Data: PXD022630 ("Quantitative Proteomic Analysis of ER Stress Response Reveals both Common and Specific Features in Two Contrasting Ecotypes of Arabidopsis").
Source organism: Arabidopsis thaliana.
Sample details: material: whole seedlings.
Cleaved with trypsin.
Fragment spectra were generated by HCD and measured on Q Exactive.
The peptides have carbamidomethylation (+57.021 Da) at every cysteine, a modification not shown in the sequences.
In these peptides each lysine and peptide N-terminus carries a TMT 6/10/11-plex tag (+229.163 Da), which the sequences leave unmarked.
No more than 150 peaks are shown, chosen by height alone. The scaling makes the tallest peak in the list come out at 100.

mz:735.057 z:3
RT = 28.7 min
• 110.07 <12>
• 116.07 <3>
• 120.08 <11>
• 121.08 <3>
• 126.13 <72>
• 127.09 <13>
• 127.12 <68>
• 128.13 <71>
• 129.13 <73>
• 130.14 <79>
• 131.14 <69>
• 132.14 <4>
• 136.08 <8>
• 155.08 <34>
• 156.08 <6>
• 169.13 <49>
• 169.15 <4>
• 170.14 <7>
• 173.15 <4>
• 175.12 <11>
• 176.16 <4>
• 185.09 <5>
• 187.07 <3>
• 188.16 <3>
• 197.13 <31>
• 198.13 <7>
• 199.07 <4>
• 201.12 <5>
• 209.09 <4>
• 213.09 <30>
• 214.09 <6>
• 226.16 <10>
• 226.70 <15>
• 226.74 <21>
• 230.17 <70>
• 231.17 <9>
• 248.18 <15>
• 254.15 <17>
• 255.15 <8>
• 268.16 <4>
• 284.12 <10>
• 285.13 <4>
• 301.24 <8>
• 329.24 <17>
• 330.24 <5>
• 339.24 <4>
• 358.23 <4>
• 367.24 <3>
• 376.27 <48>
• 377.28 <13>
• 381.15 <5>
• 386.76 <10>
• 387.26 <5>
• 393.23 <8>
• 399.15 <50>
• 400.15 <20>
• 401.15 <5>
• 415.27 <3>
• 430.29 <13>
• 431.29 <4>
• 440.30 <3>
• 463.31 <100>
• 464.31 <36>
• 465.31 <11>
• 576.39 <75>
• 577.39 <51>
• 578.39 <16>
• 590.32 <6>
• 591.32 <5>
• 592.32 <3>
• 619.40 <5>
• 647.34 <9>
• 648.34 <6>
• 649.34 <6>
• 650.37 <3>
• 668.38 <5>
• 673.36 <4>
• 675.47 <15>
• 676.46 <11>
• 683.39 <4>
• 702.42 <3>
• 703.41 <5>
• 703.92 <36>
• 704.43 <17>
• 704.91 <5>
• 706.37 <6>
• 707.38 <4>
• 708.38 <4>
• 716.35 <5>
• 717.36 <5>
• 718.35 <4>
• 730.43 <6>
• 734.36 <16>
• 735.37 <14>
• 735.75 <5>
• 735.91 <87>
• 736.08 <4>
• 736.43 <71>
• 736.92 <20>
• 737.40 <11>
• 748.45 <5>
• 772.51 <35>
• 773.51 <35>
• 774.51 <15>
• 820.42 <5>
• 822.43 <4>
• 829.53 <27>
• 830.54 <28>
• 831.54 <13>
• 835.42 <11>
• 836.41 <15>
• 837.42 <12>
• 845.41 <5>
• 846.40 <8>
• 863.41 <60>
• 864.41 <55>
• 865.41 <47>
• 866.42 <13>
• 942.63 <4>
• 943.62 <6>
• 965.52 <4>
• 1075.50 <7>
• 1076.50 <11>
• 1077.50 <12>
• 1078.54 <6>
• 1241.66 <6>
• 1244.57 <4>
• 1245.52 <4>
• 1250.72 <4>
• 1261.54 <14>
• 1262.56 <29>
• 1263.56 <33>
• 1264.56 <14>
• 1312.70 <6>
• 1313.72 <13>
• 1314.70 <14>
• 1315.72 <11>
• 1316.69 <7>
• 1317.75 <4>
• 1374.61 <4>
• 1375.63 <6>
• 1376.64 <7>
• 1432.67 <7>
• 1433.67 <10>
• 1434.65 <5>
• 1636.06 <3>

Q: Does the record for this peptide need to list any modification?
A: None to report.

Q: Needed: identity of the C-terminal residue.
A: Lysine [K].

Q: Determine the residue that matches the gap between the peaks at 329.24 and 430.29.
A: The two peaks differ by 101.05; this matches threonine (T), residue mass 101.05.

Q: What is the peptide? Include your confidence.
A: VTCGSEPDADLGPVISK
Reliability: high, 99%

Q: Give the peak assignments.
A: 376.27 = y1; 463.31 = y2; 576.39 = y3; 675.47 = y4; 772.51 = y5; 386.76 = y5²⁺; 829.53 = y6; 415.27 = y6²⁺; 942.63 = y7; 329.24 = b1; 430.29 = b2; 590.32 = b3; 647.34 = b4; 863.41 = b6; 1075.50 = b8; 1261.54 = b10; 716.35 = b5-H2O; 845.41 = b6-H2O; 301.24 = a1; 835.42 = a6; 254.15 = internal-GPV; 268.16 = internal-LGP; 284.12 = internal-PDA; 367.24 = internal-LGPV; 399.15 = internal-PDAD; 230.17 = whole tag; 126.13 = tag reporter; 127.12 = tag reporter; 128.13 = tag reporter; 129.13 = tag reporter; 130.14 = tag reporter; 131.14 = tag reporter; 132.14 = tag reporter iso1; 231.17 = whole tag iso1; 285.13 = internal-PDA iso1; 330.24 = b1 iso1; 377.28 = y1 iso1; 387.26 = y5²⁺ iso1; 400.15 = internal-PDAD iso1; 401.15 = internal-PDAD iso2; 431.29 = b2 iso1; 464.31 = y2 iso1; 465.31 = y2 iso2; 577.39 = y3 iso1; 578.39 = y3 iso2; 648.34 = b4 iso1; 676.46 = y4 iso1; 773.51 = y5 iso1; 774.51 = y5 iso2; 830.54 = y6 iso1; 831.54 = y6 iso2; 864.41 = b6 iso1; 865.41 = b6 iso2; 866.42 = b6 iso3

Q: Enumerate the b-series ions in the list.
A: b1, b2, b3, b4, b6, b8 and b10.